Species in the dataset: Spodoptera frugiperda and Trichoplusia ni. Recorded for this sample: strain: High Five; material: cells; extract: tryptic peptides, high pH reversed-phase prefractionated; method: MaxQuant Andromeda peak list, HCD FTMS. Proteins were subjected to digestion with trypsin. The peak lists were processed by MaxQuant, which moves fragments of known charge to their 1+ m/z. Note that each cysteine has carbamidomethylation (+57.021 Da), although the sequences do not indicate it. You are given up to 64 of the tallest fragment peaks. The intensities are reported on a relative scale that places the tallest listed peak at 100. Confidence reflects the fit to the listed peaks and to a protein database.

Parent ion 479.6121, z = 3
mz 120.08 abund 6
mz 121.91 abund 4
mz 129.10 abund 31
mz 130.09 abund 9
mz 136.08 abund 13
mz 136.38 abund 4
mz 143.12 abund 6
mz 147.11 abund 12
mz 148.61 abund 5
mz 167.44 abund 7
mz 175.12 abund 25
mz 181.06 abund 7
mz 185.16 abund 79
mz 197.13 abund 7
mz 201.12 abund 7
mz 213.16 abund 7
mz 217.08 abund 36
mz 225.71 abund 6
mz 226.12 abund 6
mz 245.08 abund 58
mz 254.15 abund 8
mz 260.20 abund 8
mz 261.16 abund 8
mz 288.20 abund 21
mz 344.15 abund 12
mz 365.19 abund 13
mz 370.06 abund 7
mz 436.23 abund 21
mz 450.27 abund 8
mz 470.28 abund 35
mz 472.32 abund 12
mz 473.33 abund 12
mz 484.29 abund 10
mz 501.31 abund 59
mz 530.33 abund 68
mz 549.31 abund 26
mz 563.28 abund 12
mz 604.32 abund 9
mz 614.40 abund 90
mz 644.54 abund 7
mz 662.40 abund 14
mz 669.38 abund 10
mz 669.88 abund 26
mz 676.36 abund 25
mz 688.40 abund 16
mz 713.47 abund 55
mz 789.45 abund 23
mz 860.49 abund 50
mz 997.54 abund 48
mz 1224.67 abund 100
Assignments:
147.11 → y1
261.16 → y2
563.28 → y5
676.36 → y6
789.45 → y7
860.49 → y8
997.54 → y9
1224.67 → y12
669.38 → y13++
213.16 → b2
129.10 → y1-H2O
130.09 → y1-NH3
185.16 → a2
365.19 → GGIH internal
Sequence: VLGGIHAILSNTNK
Confidence in the match: 99%
Calculated monoisotopic mass: 1435.8147 Da; Precursor mass error: -0.2 ppm; Bonds covered: 9 of 13; From protein: DnaJ homolog subfamily C member 9 (LOC113500670, A0A7E5W9L2); Protein positions: 61-74; Neutral mass: 1435.814 Da; Order not shown by the fragments: G3-I5, S10-T12